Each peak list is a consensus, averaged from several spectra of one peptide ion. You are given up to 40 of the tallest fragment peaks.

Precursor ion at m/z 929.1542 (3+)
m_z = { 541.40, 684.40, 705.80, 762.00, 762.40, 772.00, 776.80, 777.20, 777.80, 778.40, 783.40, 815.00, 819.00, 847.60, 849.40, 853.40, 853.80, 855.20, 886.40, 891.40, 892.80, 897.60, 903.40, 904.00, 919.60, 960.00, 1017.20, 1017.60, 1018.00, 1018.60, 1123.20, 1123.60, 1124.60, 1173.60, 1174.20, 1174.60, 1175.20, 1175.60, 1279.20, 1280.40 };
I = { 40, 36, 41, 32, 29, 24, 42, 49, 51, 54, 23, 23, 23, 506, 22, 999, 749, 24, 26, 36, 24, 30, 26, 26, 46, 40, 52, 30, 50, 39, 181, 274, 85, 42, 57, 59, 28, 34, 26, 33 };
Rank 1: LDPNTPDNLIGLLGNDIINVVASDHR
Match probability: 90%
Mods: none
Elemental formula: C120H197N35O41
Theoretical neutral mass: 2784.4406 Da
Share of listed intensity explained: 47%
Bond coverage: 10 of 25
Stretches of unproven order: L1-D2, P3-N4, P6-D7, L9-L12, L13-D16, V21-R26
Marked peaks: 684.40 is y6 | 783.40 is y7 | 897.60 is y8 | 1123.60 is y10 | 762.00 is y14^2 | 960.00 is y18^2 | 1017.20 is y19^2 | 1123.20 is y21^2 | 1173.60 is y22^2 | 1279.20 is y24^2 | 853.40 is y24^3 | 541.40 is b5 | 849.40 is b8-H2O | 1124.60 is y10 iso1

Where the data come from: This one is from Danio rerio. Which fragmentation method? CID. Fragment masses are of low resolution, good to about 0.5 m/z.